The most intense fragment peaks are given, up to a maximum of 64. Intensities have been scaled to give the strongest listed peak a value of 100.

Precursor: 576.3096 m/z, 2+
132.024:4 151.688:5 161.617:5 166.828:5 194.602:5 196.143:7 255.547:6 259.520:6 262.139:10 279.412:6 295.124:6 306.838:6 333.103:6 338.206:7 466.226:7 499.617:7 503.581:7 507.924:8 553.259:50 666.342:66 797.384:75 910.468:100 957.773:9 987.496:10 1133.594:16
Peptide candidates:
1. QLLMISGFDK, probability 99%
PTMs: none
Monoisotopic mass: 1150.6056 Da
Share of listed intensity explained: 74%
Backbone bonds with an ion: 6 of 9
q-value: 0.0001
Protein: Aspartate--tRNA ligase (aspS, P67014)
Taxon: Staphylococcus aureus
Precursor neutral mass: 1150.605 Da
Residues the ladder does not order: Q1-L2, G7-F8, D9-K10
Peak annotations:
132.024 4 ?
151.688 5 ?
161.617 5 ?
166.828 5 ?
194.602 5 ?
196.143 7 ?
255.547 6 ?
259.520 6 ?
262.139 10 y2
279.412 6 ?
295.124 6 ?
306.838 6 ?
333.103 6 ?
338.206 7 b3-NH3
466.226 7 y4
499.617 7 ?
503.581 7 ?
507.924 8 ?
553.259 50 y5
666.342 66 y6
797.384 75 y7
910.468 100 y8
957.773 9 ?
987.496 10 b9-H2O
1133.594 16 ?

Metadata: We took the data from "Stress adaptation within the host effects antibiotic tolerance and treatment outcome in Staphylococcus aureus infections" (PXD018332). Sample from Staphylococcus aureus. The study asks how host-mediated stress (acidic pH, neutrophils, murine abscesses) and antibiotic treatment promote antibiotic-tolerant persisters in Staphylococcus aureus. Proteomics of insoluble protein fractions was used to link protein aggregation with dormancy and regrowth. Sample conditions: extract: insoluble protein fraction, trypsin digest. Digestion of the proteins employed trypsin. Mass spectrometer: Q Exactive.